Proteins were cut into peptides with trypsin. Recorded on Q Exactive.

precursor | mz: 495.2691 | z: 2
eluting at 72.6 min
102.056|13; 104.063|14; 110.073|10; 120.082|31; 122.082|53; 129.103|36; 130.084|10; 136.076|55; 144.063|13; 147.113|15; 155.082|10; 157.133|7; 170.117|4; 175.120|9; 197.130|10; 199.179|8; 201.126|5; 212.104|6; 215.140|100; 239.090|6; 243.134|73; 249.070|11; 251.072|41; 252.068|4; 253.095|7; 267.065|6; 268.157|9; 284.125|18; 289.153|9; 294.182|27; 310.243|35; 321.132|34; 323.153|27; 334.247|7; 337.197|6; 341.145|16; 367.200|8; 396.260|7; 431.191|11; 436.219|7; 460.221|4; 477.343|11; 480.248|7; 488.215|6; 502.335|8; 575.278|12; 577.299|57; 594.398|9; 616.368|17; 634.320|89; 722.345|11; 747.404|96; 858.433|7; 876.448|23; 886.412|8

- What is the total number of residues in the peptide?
  The peptide is 9 residues long.

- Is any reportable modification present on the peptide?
  No, there is none to report.

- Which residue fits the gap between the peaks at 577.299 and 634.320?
  Peak-to-peak difference 57.021; matches glycine (G), residue mass 57.021.

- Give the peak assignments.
  147.113,y1
294.182,y2
480.248,y4
577.299,y5
289.153,y5(2+)
634.320,y6
747.404,y7
876.448,y8
243.134,b2
129.103,y1-H2O
130.084,y1-NH3
858.433,y8-H2O
215.140,a2
155.082,internal GP
212.104,internal GPG
284.125,internal PGE
341.145,internal GPGE
431.191,internal PGEF
102.056,E immonium
120.082,F immonium

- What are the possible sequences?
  {"LEIGPGEFK": "almost certain, 99%"}

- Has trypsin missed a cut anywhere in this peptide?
  Zero.

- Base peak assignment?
  m/z 215.140 is identified as a2, representing the first 2 residues (LE), charge 1+, minus CO.